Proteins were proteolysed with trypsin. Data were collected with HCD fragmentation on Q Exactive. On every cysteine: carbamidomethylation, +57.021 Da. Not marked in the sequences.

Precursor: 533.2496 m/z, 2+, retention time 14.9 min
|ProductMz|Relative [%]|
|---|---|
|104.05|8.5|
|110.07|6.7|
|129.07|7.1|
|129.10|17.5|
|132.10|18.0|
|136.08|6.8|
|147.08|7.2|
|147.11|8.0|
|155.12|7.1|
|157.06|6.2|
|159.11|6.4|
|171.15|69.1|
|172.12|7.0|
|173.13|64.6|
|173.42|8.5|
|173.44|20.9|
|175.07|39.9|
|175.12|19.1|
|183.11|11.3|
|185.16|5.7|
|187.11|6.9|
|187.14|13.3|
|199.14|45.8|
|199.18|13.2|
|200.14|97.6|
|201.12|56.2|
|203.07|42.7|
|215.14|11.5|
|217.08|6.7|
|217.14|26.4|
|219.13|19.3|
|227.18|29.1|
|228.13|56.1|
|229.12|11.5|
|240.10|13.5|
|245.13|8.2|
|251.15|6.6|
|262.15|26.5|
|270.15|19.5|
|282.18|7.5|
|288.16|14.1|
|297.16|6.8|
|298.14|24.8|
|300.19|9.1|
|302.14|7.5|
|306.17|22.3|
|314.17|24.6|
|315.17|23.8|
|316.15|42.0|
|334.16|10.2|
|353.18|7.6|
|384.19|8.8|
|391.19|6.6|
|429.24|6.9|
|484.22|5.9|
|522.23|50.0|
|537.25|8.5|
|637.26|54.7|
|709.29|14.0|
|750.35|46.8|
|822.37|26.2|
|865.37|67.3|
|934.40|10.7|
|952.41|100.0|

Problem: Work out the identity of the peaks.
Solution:
175.12 y1
262.15 y2
391.19 y3
522.23 y4
637.26 y5
750.35 y6
865.37 y7
952.41 y8
201.12 b2
316.15 b3
429.24 b4
934.40 y8-H2O
183.11 b2-H2O
298.14 b3-H2O
173.13 a2
288.16 a3
175.07 int(SD-CO)
203.07 int(SD)
217.08 int(ES)
229.12 int(DL)
104.05 imm M

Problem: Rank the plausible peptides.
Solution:
  ISDLDMESR (99%)

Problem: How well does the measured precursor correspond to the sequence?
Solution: Against the calculated m/z of 533.2477, the error is +3.6 ppm.

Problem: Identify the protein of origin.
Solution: Nuclear cap-binding protein subunit 1 (ABH1, Q9SIU2), residues 399 to 407 (other genes whose proteins hold it: 5).

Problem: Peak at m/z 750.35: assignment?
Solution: mz=750.35; ion=y6; description=the last 6 residues (LDMESR), charge 1+

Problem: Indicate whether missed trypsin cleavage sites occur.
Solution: None were missed.